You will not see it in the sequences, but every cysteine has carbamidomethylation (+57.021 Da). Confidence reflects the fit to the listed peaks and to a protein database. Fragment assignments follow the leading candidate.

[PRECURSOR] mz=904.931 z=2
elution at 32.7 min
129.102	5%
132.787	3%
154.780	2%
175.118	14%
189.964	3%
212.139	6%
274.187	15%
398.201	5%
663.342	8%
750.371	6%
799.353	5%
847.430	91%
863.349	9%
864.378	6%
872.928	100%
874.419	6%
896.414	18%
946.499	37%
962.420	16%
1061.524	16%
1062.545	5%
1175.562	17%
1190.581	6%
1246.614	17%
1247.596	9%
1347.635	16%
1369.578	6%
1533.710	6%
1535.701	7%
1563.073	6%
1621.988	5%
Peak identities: {"175.118": "y1", "212.139": "b2-CH4SO", "274.187": "y2", "398.201": "b4-CH4SO", "663.342": "y5", "750.371": "y6", "799.353": "b8-CH4SO", "847.430": "y7", "863.349": "b8", "872.928": "precursor-CH4SO++", "896.414": "precursor-NH3++", "946.499": "y8", "962.420": "b9", "1061.524": "y9", "1175.562": "y10", "1246.614": "y11", "1347.635": "y12", "1533.710": "y14"}
Proposed sequence: KM(ox)DATANDVPSPYEVR
Probability correct: 99%
Mods: oxidation on M2
Elemental formula: C76H121N21O28S
Source protein: Protein disulfide-isomerase A3 (PDIA3, P30101)
Protein positions: 433-448
Protein's organism: Homo sapiens
Precursor neutral mass: 1807.847 Da
Residues the ladder does not order: K1-M2, D3-A4, P12-E14

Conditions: Source species: Homo sapiens. Fragmented by HCD.